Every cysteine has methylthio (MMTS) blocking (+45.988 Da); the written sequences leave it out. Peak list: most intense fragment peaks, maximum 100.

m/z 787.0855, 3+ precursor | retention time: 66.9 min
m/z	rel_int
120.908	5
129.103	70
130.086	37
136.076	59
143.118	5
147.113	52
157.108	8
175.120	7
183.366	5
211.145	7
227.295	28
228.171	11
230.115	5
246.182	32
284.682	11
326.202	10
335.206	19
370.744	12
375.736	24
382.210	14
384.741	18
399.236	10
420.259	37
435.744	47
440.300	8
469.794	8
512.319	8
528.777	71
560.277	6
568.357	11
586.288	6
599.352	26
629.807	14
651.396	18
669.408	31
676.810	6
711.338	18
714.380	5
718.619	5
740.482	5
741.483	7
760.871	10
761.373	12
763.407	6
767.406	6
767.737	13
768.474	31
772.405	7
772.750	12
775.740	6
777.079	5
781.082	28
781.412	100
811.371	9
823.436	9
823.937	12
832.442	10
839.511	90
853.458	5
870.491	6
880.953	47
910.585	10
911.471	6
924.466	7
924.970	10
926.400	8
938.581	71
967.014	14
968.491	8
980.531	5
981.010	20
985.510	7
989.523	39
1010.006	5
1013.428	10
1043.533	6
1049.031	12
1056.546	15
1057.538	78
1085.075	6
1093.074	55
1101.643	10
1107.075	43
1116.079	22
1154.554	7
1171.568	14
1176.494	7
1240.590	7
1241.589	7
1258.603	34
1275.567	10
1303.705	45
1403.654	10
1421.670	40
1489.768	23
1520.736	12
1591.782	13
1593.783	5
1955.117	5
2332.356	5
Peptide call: RLGIQTVAVYSDADRDSLH(ox)VK (highly likely, 90%)
Modifications: oxidation on H19 | Mass error: +2.3 ppm | Bond coverage: 17 of 20 | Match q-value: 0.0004
Labelled peaks:
y1-H2O 129.103
y1-NH3 130.086
immonium Y 136.076
y1 147.113
y2-H2O 228.171
int. QT 230.115
y2 246.182
b5++ 284.682
b6-H2O++ 326.202
b6++ 335.206
b7-H2O++ 375.736
y3-NH3 382.210
b7++ 384.741
y3 399.236
b8++ 420.259
y7++ 435.744
b4 440.300
b9++ 469.794
y4 512.319
y9++ 528.777
b5 568.357
y10++ 586.288
y5 599.352
y11++ 629.807
b6-H2O 651.396
b6 669.408
y12++ 711.338
y6 714.380
a7 740.482
y13++ 760.871
y13++ 13C 761.373
b7 768.474
parent-H2O+++ 781.082
parent-NH3+++ 781.412
b15++ 823.436
b15++ 13C 823.937
b8 839.511
y7-NH3 853.458
b16++ 880.953
a9 910.585
b17++ 924.466
b17++ 13C 924.970
b9 938.581
b18++ 981.010
y8 985.510
b19-NH3++ 1049.031
y9 1056.546
b19++ 1057.538
y20-H2O++ 1093.074
b10 1101.643
b20++ 1107.075
y10-NH3 1154.554
y10 1171.568
y11-H2O 1240.590
y11-NH3 1241.589
y11 1258.603
b12 1303.705
y12-H2O 1403.654
y12 1421.670
b14 1489.768
y13 1520.736
y14 1591.782

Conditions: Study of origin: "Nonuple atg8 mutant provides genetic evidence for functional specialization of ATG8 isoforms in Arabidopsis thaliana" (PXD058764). Origin (species): Arabidopsis thaliana. Sample conditions: strain: Col-0; material: seedlings, 7-day-old; extract: streptavidin pull-down of biotinylated proteins, on-bead trypsin digest. Digestion enzyme: trypsin. Mass spectrometer: Orbitrap Exploris 480. Fragmentation method: HCD.